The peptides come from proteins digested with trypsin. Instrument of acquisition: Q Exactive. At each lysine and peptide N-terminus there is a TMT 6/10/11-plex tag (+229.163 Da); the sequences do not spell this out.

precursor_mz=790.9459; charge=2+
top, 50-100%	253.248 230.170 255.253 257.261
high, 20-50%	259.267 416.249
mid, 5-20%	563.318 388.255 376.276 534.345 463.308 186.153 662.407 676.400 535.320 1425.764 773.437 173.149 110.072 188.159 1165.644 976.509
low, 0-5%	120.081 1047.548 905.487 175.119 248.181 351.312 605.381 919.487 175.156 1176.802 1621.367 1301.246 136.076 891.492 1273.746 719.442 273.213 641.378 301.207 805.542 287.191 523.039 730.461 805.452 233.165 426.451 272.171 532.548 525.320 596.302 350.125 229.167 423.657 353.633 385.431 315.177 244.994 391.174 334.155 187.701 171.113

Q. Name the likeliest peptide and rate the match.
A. WFLDQGAASK
How sure: firm, 99%

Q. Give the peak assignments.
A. imm F (120.081); whole tag (230.170); y1 (376.276); a1 (388.255); b1 (416.249); y2 (463.308); y3 (534.345); a2 (535.320); b2 (563.318); y4 (605.381); y5 (662.407); b3 (676.400); y6-NH3 (773.437); a5 (891.492); y7 (905.487); b5 (919.487); b6 (976.509); b7 (1047.548); y9 (1165.644)

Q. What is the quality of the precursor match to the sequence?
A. +0.5 ppm, based on a calculated m/z of 790.9455.

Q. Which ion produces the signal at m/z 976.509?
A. The peak at m/z 976.509 is the ion b6, which here means the first 6 residues (WFLDQG), charge 1+.

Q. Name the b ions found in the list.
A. b1, b2, b3, b5, b6 and b7.

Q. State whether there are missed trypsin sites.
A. No site was missed.